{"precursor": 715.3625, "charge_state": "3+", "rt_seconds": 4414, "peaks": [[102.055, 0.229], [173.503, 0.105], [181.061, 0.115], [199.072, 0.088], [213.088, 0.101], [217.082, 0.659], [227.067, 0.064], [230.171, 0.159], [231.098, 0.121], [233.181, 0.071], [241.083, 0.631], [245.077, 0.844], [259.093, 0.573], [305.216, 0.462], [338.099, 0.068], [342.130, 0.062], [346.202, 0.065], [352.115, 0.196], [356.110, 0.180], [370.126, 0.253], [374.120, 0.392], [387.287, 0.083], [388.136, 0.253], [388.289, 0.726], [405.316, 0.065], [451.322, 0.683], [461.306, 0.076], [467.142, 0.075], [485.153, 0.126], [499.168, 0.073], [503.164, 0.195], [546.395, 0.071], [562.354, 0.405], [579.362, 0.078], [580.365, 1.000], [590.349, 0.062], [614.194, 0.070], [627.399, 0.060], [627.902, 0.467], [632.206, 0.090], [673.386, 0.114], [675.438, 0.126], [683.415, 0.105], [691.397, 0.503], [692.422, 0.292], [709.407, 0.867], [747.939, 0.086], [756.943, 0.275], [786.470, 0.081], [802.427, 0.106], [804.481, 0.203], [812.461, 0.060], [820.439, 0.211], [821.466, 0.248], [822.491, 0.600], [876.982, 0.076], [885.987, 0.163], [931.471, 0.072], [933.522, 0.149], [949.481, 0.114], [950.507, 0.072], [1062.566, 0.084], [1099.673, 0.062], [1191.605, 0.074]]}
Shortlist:
1) DEEEEEEK(tmtpro)LEEK(tmtpro) (confidence 99%)
PTMs: a TMTpro tag on K8 and a TMTpro tag on K12
Elemental formula: C78[13C]14H148N16[15N]4O37
Calculated monoisotopic mass: 2143.0665 Da
Intensity explained: 79%
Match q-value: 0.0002
From protein: Calnexin (Canx, P35564)
Residues: 539-550
Species: Mus musculus
Measured neutral mass: 2143.066 Da
Stretches of unproven order: D1-E2
Matched peaks:
ion	m/z
y2	580.37
y3	709.41
b2	245.08
y1	451.32
a2	217.08
int EE-H2O	241.08
y4	822.49
int EE	259.09
y3-H2O	691.40
y5++	627.90
cleaved tag	305.22
y2-H2O	562.35
b3	374.12
y6++	692.42
y7++	756.94
int EEE-H2O	370.13
int EEE	388.14
y8++	821.47
E immonium	102.06
int EEEK(tmtpro)	820.44
y4-H2O	804.48
b4	503.16
b3-H2O	356.11
y9++	885.99
int EK(tmtpro)L	675.44
b4-H2O	485.15
int EE-CO	231.10
y6-H2O++	683.42
b5	632.21
y7-H2O++	747.94
y9-H2O++	876.98
y10++	950.51
int K(tmtpro)L	546.40
b5-H2O	614.19
y3-H2O++	346.20
b2-H2O	227.07
y8-H2O++	812.46

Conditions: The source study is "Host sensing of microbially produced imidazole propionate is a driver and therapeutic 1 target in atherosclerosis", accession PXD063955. organism=Mus musculus. Digestion protease: trypsin. MS2 spectra: HCD, acquired on Orbitrap Fusion.